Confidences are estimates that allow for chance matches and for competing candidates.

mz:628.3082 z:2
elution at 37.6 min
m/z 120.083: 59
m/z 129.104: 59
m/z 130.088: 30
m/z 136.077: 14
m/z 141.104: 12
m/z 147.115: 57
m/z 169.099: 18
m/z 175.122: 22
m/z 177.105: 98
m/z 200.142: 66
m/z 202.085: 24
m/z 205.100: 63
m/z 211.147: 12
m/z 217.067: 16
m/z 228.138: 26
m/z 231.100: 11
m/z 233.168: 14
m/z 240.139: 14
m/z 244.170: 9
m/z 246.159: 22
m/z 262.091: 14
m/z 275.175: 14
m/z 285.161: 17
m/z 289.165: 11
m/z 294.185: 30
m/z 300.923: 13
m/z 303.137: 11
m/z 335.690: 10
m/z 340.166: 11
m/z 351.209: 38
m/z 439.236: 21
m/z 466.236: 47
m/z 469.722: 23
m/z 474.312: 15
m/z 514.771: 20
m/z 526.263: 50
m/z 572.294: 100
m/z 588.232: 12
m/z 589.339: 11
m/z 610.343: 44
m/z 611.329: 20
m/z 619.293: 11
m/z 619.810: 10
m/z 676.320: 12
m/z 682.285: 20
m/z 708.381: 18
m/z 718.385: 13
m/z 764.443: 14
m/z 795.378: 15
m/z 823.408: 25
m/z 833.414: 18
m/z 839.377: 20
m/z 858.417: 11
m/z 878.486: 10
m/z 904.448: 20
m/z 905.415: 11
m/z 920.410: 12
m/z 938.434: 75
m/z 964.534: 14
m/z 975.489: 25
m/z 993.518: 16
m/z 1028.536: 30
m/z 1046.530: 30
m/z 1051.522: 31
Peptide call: GFIDDNKN(+0.98)GFK
P(correct): 0.99
Modified residues: deamidation on N8 | Monoisotopic mass: 1254.5881 Da | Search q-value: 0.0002 | Stretches of unproven order: G1-F2, N6-K7
Ions assigned:
120.083  imm(F)
129.104  y1-H2O
130.088  y1-NH3
147.115  y1
177.105  a2
205.100  b2
294.185  y2
351.209  y3
466.236  y4
469.722  y8^2+
526.263  y9^2+
708.381  y6
823.408  y7
905.415  b8
938.434  y8
1051.522  y9

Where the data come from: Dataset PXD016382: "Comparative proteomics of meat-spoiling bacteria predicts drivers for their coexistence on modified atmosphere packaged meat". Sample details: material: bacterial cells; medium: meat simulation medium; time: exponential growth phase. The sample was digested using trypsin. Fragmentation was carried out by HCD, with Q Exactive HF-X as the instrument.